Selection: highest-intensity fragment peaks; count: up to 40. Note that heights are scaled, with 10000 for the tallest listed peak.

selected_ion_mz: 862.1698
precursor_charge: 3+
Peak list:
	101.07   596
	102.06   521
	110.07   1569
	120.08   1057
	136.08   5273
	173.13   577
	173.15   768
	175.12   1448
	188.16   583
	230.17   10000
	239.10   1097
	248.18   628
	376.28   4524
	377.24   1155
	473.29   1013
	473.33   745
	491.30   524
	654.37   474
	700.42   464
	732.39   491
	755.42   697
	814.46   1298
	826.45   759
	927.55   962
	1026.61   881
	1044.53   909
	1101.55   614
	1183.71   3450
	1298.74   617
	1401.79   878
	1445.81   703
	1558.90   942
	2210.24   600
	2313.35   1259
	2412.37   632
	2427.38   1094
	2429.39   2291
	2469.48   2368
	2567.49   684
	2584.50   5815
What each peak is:
376.28: y_1
491.30: y_2
654.37: y_3
755.42: y_4
826.45: y_5
1183.71: y_6
1298.74: y_7
1445.81: y_8
1558.90: y_9
2469.48: y_15
473.29: b_2
700.42: b_4
814.46: b_5
927.55: b_6
1026.61: b_7
1401.79: b_10
2584.50: precursor
120.08: Imm-F
136.08: Imm-Y
230.17: whole tag
Proposed peptide: DK(tmt)LNNLVLFDK(tmt)ATYDK(tmt) (confident, 99%)
Molecular formula: C110[13C]12H197N24[15N]3O33
Monoisotopic mass: 2583.4881 Da
Matched intensity: 70%
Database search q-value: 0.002
Observed mass: 2583.488 Da
Order not fixed by the main ion series: L3-N4

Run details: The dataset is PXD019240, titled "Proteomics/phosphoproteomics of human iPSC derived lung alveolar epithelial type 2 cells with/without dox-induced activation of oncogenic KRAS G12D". The sample comes from Homo sapiens. Recorded for this sample: strain: iPSC line with NKX2-1 GFP and SFTPC tdTomato reporters; material: iPSC-derived alveolar epithelial type 2 cells; genotype: doxycycline-inducible KRAS G12D in AAVS1; extract: whole proteome; tmt mix: doxycycline vs vehicle. Protein cleavage by trypsin. These spectra were measured on Q Exactive HF-X. The peak lists were processed by MaxQuant, which moves fragments of known charge to their 1+ m/z.